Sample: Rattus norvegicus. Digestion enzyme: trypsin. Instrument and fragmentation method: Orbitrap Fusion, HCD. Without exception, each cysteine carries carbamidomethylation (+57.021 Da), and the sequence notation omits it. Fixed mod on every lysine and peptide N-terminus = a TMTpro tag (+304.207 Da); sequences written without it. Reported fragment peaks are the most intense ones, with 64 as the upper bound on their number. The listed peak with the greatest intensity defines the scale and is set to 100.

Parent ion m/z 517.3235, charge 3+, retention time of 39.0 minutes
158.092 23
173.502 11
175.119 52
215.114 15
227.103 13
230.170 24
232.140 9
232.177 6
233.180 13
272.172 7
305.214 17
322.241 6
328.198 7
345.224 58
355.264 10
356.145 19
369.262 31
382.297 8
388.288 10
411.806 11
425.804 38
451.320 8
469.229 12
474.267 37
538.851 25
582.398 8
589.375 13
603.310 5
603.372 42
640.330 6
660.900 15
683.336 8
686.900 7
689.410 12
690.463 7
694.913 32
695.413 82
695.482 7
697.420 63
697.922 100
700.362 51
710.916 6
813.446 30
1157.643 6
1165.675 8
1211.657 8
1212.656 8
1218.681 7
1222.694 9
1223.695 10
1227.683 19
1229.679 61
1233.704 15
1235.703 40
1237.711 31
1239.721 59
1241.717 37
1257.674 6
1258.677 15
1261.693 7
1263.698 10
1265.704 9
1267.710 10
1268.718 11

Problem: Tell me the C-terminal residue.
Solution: That is arginine (R).

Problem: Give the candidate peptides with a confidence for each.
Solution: KLPEELGR (very high)

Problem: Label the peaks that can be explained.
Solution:
y1: 175.119
y2: 232.140
y3: 345.224
y4: 474.267
y5: 603.310
y6: 700.362
y7: 813.446
b1++: 369.262
b2++: 425.804
b4++: 538.851
b5++: 603.372
y1-NH3: 158.092
y2-NH3: 215.114
y3-NH3: 328.198
y6-NH3: 683.336
int. PEE: 356.145
int. LPEE: 469.229
tag ion: 305.214

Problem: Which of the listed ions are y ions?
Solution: y1, y2, y3, y4, y5, y6 and y7.

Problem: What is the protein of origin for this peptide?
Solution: Spectrin beta chain (Sptbn1, A6JQC5), residues 1827 to 1834; it is shared, with other genes numbering 1.

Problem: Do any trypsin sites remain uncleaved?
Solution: 1, after K1.

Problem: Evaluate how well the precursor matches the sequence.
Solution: Against the calculated m/z of 517.3234, the error is +0.1 ppm.